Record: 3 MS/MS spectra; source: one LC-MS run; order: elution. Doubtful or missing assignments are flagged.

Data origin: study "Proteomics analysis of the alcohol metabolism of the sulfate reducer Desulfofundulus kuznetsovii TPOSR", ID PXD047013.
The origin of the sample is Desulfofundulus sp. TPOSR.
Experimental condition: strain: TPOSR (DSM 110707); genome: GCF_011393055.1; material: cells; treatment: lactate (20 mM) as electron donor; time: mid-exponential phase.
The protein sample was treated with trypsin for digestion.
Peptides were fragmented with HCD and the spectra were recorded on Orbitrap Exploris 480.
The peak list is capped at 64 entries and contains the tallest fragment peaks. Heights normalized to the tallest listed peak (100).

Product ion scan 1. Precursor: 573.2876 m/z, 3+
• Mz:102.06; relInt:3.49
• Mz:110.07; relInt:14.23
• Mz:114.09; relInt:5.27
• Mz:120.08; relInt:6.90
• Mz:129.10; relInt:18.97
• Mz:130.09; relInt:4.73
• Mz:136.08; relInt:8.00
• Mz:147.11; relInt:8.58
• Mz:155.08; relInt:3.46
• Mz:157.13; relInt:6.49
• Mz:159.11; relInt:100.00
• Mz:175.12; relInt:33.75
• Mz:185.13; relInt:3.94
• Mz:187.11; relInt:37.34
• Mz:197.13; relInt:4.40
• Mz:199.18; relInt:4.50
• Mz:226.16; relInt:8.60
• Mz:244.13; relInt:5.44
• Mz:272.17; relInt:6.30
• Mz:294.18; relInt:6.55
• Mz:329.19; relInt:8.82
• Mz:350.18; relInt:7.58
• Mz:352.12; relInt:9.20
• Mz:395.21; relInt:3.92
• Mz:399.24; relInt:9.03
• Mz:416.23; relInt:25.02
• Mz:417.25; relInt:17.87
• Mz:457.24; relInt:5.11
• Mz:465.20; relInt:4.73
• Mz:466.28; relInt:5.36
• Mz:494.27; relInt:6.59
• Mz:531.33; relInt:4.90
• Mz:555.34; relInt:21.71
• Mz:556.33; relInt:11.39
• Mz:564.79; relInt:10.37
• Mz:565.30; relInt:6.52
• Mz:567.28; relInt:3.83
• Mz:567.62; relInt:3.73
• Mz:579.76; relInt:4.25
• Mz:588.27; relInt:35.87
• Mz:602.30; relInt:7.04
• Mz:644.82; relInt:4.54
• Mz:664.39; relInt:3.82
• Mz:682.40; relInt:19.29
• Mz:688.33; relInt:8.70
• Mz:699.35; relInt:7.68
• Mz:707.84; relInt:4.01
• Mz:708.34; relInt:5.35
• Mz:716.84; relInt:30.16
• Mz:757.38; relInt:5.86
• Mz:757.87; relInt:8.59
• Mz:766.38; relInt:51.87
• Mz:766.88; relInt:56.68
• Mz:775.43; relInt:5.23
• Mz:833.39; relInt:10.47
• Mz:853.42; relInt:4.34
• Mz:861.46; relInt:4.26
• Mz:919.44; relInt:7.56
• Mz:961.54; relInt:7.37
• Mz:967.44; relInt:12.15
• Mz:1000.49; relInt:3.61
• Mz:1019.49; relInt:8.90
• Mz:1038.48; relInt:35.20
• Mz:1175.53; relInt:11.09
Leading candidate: SVVGSLHAN[-17.0265]GNPWSGPR
Match confidence: very low
Could also be: SVVGSLHANGN[-17.0265]PWSGPR (very low)
The fragments leave the site open.
Fragment assignments (best match):
• Mz:102.06; relInt:3.49; label:?
• Mz:110.07; relInt:14.23; label:H immonium
• Mz:114.09; relInt:5.27; label:?
• Mz:120.08; relInt:6.90; label:?
• Mz:129.10; relInt:18.97; label:?
• Mz:130.09; relInt:4.73; label:?
• Mz:136.08; relInt:8.00; label:?
• Mz:147.11; relInt:8.58; label:?
• Mz:155.08; relInt:3.46; label:internal GP
• Mz:157.13; relInt:6.49; label:?
• Mz:159.11; relInt:100.00; label:a2
• Mz:175.12; relInt:33.75; label:y1
• Mz:185.13; relInt:3.94; label:?
• Mz:187.11; relInt:37.34; label:b2
• Mz:197.13; relInt:4.40; label:?
• Mz:199.18; relInt:4.50; label:?
• Mz:226.16; relInt:8.60; label:?
• Mz:244.13; relInt:5.44; label:internal VGS
• Mz:272.17; relInt:6.30; label:y2
• Mz:294.18; relInt:6.55; label:?
• Mz:329.19; relInt:8.82; label:?
• Mz:350.18; relInt:7.58; label:y6++
• Mz:352.12; relInt:9.20; label:?
• Mz:395.21; relInt:3.92; label:internal GSLH
• Mz:399.24; relInt:9.03; label:?
• Mz:416.23; relInt:25.02; label:y4
• Mz:417.25; relInt:17.87; label:?
• Mz:457.24; relInt:5.11; label:?
• Mz:465.20; relInt:4.73; label:?
• Mz:466.28; relInt:5.36; label:?
• Mz:494.27; relInt:6.59; label:?
• Mz:531.33; relInt:4.90; label:?
• Mz:555.34; relInt:21.71; label:?
• Mz:556.33; relInt:11.39; label:?
• Mz:564.79; relInt:10.37; label:?
• Mz:565.30; relInt:6.52; label:?
• Mz:567.28; relInt:3.83; label:precursor-H2O+++
• Mz:567.62; relInt:3.73; label:?
• Mz:579.76; relInt:4.25; label:y11-NH3++
• Mz:588.27; relInt:35.87; label:y11++
• Mz:602.30; relInt:7.04; label:y5
• Mz:644.82; relInt:4.54; label:y12++
• Mz:664.39; relInt:3.82; label:?
• Mz:682.40; relInt:19.29; label:?
• Mz:688.33; relInt:8.70; label:y13++
• Mz:699.35; relInt:7.68; label:y6
• Mz:707.84; relInt:4.01; label:y14-H2O++
• Mz:708.34; relInt:5.35; label:y14-H2O++ 13C
• Mz:716.84; relInt:30.16; label:y14++
• Mz:757.38; relInt:5.86; label:?
• Mz:757.87; relInt:8.59; label:y15-NH3++
• Mz:766.38; relInt:51.87; label:y15++
• Mz:766.88; relInt:56.68; label:y15++ 13C
• Mz:775.43; relInt:5.23; label:?
• Mz:833.39; relInt:10.47; label:?
• Mz:853.42; relInt:4.34; label:?
• Mz:861.46; relInt:4.26; label:?
• Mz:919.44; relInt:7.56; label:?
• Mz:961.54; relInt:7.37; label:?
• Mz:967.44; relInt:12.15; label:y9
• Mz:1000.49; relInt:3.61; label:?
• Mz:1019.49; relInt:8.90; label:b11
• Mz:1038.48; relInt:35.20; label:y10
• Mz:1175.53; relInt:11.09; label:y11

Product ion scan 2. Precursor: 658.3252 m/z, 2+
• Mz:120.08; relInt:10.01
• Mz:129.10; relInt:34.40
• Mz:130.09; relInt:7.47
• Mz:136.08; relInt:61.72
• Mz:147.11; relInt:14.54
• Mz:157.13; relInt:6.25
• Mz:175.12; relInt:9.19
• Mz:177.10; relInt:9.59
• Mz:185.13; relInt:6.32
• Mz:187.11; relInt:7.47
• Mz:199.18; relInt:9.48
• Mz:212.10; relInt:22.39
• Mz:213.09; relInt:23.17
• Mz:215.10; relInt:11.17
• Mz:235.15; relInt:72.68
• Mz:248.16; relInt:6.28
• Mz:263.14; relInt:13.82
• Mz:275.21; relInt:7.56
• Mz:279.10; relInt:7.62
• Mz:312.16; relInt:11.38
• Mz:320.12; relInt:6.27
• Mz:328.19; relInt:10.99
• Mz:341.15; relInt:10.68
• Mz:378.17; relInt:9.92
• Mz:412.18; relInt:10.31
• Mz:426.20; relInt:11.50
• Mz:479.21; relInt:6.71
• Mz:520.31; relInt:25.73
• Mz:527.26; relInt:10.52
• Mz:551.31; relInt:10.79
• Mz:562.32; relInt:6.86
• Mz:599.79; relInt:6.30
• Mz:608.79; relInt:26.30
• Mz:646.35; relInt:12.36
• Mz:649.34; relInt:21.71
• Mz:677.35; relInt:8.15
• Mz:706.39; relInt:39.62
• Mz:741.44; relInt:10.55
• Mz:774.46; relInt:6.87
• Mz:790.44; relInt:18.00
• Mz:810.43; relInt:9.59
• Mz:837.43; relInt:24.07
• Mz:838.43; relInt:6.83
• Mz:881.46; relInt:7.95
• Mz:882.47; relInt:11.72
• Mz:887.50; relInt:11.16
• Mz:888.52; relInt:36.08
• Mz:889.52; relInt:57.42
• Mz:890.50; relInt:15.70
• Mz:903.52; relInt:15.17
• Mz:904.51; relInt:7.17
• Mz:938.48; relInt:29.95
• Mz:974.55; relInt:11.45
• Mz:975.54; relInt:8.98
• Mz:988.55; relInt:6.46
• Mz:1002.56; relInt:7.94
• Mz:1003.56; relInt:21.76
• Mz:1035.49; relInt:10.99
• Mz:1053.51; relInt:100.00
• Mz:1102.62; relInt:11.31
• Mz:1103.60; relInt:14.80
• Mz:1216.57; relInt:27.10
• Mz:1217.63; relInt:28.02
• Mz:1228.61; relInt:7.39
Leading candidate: VYDTMWGSTKK
Match confidence: high
Could also be: nothing close
Bond coverage: 8 of 10
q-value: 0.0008
Specificity: one end was not made by the enzyme
Fragment assignments:
• Mz:120.08; relInt:10.01; label:?
• Mz:129.10; relInt:34.40; label:y1-H2O
• Mz:130.09; relInt:7.47; label:y1-NH3
• Mz:136.08; relInt:61.72; label:Y immonium
• Mz:147.11; relInt:14.54; label:y1
• Mz:157.13; relInt:6.25; label:?
• Mz:175.12; relInt:9.19; label:?
• Mz:177.10; relInt:9.59; label:?
• Mz:185.13; relInt:6.32; label:?
• Mz:187.11; relInt:7.47; label:?
• Mz:199.18; relInt:9.48; label:?
• Mz:212.10; relInt:22.39; label:?
• Mz:213.09; relInt:23.17; label:?
• Mz:215.10; relInt:11.17; label:?
• Mz:235.15; relInt:72.68; label:a2
• Mz:248.16; relInt:6.28; label:?
• Mz:263.14; relInt:13.82; label:b2
• Mz:275.21; relInt:7.56; label:y2
• Mz:279.10; relInt:7.62; label:internal YD
• Mz:312.16; relInt:11.38; label:?
• Mz:320.12; relInt:6.27; label:?
• Mz:328.19; relInt:10.99; label:?
• Mz:341.15; relInt:10.68; label:?
• Mz:378.17; relInt:9.92; label:b3
• Mz:412.18; relInt:10.31; label:?
• Mz:426.20; relInt:11.50; label:?
• Mz:479.21; relInt:6.71; label:b4
• Mz:520.31; relInt:25.73; label:y5
• Mz:527.26; relInt:10.52; label:y9++
• Mz:551.31; relInt:10.79; label:?
• Mz:562.32; relInt:6.86; label:?
• Mz:599.79; relInt:6.30; label:y10-H2O++
• Mz:608.79; relInt:26.30; label:y10++
• Mz:646.35; relInt:12.36; label:?
• Mz:649.34; relInt:21.71; label:?
• Mz:677.35; relInt:8.15; label:?
• Mz:706.39; relInt:39.62; label:y6
• Mz:741.44; relInt:10.55; label:?
• Mz:774.46; relInt:6.87; label:?
• Mz:790.44; relInt:18.00; label:?
• Mz:810.43; relInt:9.59; label:?
• Mz:837.43; relInt:24.07; label:y7
• Mz:838.43; relInt:6.83; label:?
• Mz:881.46; relInt:7.95; label:?
• Mz:882.47; relInt:11.72; label:?
• Mz:887.50; relInt:11.16; label:?
• Mz:888.52; relInt:36.08; label:?
• Mz:889.52; relInt:57.42; label:?
• Mz:890.50; relInt:15.70; label:?
• Mz:903.52; relInt:15.17; label:?
• Mz:904.51; relInt:7.17; label:?
• Mz:938.48; relInt:29.95; label:y8
• Mz:974.55; relInt:11.45; label:?
• Mz:975.54; relInt:8.98; label:?
• Mz:988.55; relInt:6.46; label:?
• Mz:1002.56; relInt:7.94; label:?
• Mz:1003.56; relInt:21.76; label:?
• Mz:1035.49; relInt:10.99; label:y9-H2O
• Mz:1053.51; relInt:100.00; label:y9
• Mz:1102.62; relInt:11.31; label:?
• Mz:1103.60; relInt:14.80; label:?
• Mz:1216.57; relInt:27.10; label:y10
• Mz:1217.63; relInt:28.02; label:?
• Mz:1228.61; relInt:7.39; label:?

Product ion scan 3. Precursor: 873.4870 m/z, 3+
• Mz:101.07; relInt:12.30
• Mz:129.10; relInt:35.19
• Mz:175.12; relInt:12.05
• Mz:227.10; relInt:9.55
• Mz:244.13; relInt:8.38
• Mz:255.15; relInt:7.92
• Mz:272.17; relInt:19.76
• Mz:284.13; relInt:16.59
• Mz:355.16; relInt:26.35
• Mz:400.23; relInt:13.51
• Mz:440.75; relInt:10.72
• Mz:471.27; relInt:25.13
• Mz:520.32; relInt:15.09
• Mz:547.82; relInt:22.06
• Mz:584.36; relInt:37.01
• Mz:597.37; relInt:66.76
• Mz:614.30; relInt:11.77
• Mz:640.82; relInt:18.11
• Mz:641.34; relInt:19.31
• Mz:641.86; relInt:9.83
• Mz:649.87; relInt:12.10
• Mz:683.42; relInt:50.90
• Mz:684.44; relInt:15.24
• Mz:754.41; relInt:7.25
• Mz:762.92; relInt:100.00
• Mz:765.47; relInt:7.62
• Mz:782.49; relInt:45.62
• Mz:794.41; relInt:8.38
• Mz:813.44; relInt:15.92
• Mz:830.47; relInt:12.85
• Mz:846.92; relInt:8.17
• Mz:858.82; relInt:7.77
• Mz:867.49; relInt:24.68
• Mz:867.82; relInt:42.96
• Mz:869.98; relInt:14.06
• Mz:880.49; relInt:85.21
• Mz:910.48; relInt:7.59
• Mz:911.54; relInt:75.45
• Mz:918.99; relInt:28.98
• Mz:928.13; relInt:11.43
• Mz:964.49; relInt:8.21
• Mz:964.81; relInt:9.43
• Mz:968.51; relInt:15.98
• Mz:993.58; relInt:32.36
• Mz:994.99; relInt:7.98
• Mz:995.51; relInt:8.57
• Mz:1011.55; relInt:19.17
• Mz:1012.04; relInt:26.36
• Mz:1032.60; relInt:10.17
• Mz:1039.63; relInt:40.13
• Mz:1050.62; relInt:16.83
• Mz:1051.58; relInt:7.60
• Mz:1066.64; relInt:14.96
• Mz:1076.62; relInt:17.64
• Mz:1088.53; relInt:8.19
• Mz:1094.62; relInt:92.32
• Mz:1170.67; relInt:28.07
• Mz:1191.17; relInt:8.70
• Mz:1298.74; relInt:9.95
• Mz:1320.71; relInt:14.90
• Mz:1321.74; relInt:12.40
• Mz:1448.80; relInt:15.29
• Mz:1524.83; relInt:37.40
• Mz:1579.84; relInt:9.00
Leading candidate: ER[+14.0157]VVVPADITPAR[+14.0157]M[+15.9949]QEVVLAQPR
Match confidence: low
Could also be: E[+14.0157]RVVVPADITPAR[+14.0157]M[+15.9949]QEVVLAQPR (low)
The fragments leave the site open.
Fragment assignments (best match):
• Mz:101.07; relInt:12.30; label:Q immonium
• Mz:129.10; relInt:35.19; label:?
• Mz:175.12; relInt:12.05; label:y1
• Mz:227.10; relInt:9.55; label:?
• Mz:244.13; relInt:8.38; label:?
• Mz:255.15; relInt:7.92; label:y2-NH3
• Mz:272.17; relInt:19.76; label:y2
• Mz:284.13; relInt:16.59; label:internal PAD
• Mz:355.16; relInt:26.35; label:?
• Mz:400.23; relInt:13.51; label:y3
• Mz:440.75; relInt:10.72; label:b8++
• Mz:471.27; relInt:25.13; label:y4
• Mz:520.32; relInt:15.09; label:?
• Mz:547.82; relInt:22.06; label:b10++
• Mz:584.36; relInt:37.01; label:y5
• Mz:597.37; relInt:66.76; label:b5
• Mz:614.30; relInt:11.77; label:?
• Mz:640.82; relInt:18.11; label:?
• Mz:641.34; relInt:19.31; label:?
• Mz:641.86; relInt:9.83; label:?
• Mz:649.87; relInt:12.10; label:?
• Mz:683.42; relInt:50.90; label:y6
• Mz:684.44; relInt:15.24; label:?
• Mz:754.41; relInt:7.25; label:y13-NH3++
• Mz:762.92; relInt:100.00; label:y13++
• Mz:765.47; relInt:7.62; label:b7
• Mz:782.49; relInt:45.62; label:y7
• Mz:794.41; relInt:8.38; label:?
• Mz:813.44; relInt:15.92; label:y14++
• Mz:830.47; relInt:12.85; label:?
• Mz:846.92; relInt:8.17; label:?
• Mz:858.82; relInt:7.77; label:?
• Mz:867.49; relInt:24.68; label:precursor-H2O+++
• Mz:867.82; relInt:42.96; label:precursor-NH3+++
• Mz:869.98; relInt:14.06; label:y15++
• Mz:880.49; relInt:85.21; label:b8
• Mz:910.48; relInt:7.59; label:b16-NH3++
• Mz:911.54; relInt:75.45; label:y8
• Mz:918.99; relInt:28.98; label:b16++
• Mz:928.13; relInt:11.43; label:?
• Mz:964.49; relInt:8.21; label:?
• Mz:964.81; relInt:9.43; label:?
• Mz:968.51; relInt:15.98; label:b17++
• Mz:993.58; relInt:32.36; label:b9
• Mz:994.99; relInt:7.98; label:?
• Mz:995.51; relInt:8.57; label:?
• Mz:1011.55; relInt:19.17; label:y18++
• Mz:1012.04; relInt:26.36; label:?
• Mz:1032.60; relInt:10.17; label:?
• Mz:1039.63; relInt:40.13; label:?
• Mz:1050.62; relInt:16.83; label:?
• Mz:1051.58; relInt:7.60; label:?
• Mz:1066.64; relInt:14.96; label:a10
• Mz:1076.62; relInt:17.64; label:b10-H2O
• Mz:1088.53; relInt:8.19; label:?
• Mz:1094.62; relInt:92.32; label:b10
• Mz:1170.67; relInt:28.07; label:?
• Mz:1191.17; relInt:8.70; label:?
• Mz:1298.74; relInt:9.95; label:?
• Mz:1320.71; relInt:14.90; label:?
• Mz:1321.74; relInt:12.40; label:?
• Mz:1448.80; relInt:15.29; label:?
• Mz:1524.83; relInt:37.40; label:y13
• Mz:1579.84; relInt:9.00; label:?